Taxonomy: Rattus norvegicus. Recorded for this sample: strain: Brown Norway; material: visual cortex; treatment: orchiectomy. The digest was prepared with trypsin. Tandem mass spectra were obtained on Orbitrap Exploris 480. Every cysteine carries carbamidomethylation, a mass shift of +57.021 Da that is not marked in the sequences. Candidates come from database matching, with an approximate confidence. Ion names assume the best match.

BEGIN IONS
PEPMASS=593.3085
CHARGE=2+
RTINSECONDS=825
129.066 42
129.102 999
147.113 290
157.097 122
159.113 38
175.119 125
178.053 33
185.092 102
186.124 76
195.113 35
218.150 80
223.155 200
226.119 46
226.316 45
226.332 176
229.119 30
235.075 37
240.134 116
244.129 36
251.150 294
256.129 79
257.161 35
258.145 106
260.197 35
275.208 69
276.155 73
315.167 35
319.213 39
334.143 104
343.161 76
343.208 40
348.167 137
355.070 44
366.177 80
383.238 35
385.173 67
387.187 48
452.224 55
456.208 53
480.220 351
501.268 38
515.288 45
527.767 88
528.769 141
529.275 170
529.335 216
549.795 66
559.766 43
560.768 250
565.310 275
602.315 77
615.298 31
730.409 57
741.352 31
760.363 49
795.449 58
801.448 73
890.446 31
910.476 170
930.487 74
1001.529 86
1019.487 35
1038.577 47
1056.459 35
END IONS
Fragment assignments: 147.113 [y1 +K], 218.150 [y2 +A], 515.288 [y5 +PAE], 602.315 [y6 +S], 730.409 [y7 +K], 801.448 [y8 +A], 930.487 [y9 +E], 1001.529 [y10 +A], 501.268 [y10++], 549.795 [y11++ +P], 185.092 [b2 +SP], 256.129 [b3 +A], 385.173 [b4 +E], 456.208 [b5 +A], 129.102 [y1-H2O], 157.097 [a2]
First choice: SPAEAKSPAEAK - 99%
Error: -1.1 ppm; Matched intensity: 35%; Cleavages seen: 9 of 11; Source protein: Neurofilament heavy polypeptide (Nefh, P16884); Protein's organism: Rattus norvegicus; Neutral mass: 1184.602 Da